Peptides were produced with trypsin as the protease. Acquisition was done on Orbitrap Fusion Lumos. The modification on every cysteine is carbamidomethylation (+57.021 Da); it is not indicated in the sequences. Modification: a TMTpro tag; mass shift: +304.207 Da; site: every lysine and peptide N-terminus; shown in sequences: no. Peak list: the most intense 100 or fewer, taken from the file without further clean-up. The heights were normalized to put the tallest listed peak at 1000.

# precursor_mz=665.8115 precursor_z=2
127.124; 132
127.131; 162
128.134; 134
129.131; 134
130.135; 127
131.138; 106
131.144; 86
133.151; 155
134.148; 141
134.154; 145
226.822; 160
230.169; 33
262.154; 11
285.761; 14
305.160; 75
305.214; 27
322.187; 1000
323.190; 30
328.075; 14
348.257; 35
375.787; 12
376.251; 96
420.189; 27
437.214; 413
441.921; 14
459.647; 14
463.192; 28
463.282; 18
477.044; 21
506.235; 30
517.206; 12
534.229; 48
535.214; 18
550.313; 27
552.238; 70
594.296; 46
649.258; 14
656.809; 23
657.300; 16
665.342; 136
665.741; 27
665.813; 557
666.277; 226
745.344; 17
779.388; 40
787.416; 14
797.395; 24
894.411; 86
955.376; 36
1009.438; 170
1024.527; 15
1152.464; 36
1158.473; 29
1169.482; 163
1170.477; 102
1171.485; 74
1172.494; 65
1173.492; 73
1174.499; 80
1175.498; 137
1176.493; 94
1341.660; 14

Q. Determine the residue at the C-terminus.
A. R, arginine.

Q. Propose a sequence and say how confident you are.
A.
  ASSDNN[+0.9840]DFR	99%

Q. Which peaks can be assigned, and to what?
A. 322.19 -> y2 | 665.81 -> p^2 | 437.21 -> y3 | 1009.44 -> b7 | 127.13 -> reporter ion | 133.15 -> reporter ion | 134.15 -> reporter ion | 134.15 -> reporter ion | 129.13 -> reporter ion | 128.13 -> reporter ion | 127.12 -> reporter ion | 130.14 -> reporter ion | 131.14 -> reporter ion | 376.25 -> b1 | 894.41 -> b6 | 131.14 -> reporter ion | 305.16 -> y2-17 | 552.24 -> y4 | 534.23 -> y4-18 | 779.39 -> b5 | 955.38 -> y8 | 348.26 -> a1 | 323.19 -> y2 isotope | 305.21 -> whole tag | 550.31 -> b3 | 420.19 -> y3-17 | 656.81 -> p-18^2 | 463.28 -> b2 | 535.21 -> y4-17 | 657.30 -> p-17^2 | 649.26 -> y5-17

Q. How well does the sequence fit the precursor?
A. We calculate m/z 665.8134, so the error is -2.8 ppm.

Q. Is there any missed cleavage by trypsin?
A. Missed sites: 0.